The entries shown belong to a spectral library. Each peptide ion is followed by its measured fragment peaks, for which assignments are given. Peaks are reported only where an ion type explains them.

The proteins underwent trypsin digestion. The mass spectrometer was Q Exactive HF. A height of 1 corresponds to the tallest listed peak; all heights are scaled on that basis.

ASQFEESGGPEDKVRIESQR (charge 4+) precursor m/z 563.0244
120.081	1.000 "Imm-F";
131.082	0.159 "a2";
141.066	0.113 "b2-H2O";
158.092	0.081 "y1-NH3";
159.076	0.164 "b2";
175.119	0.373 "y1";
212.103	0.127 "int. GGP";
269.125	0.081 "b3-H2O";
390.208	0.114 "y3";
508.303	0.349 "y8++";
519.252	0.087 "y4";
565.819	0.192 "y9++";
630.343	0.088 "y10++";
678.863	0.189 "y11++";
707.375	0.243 "y12++";
735.885	0.193 "y13++";
779.400	0.319 "y14++";
843.919	0.177 "y15++"
Match confidence: very strong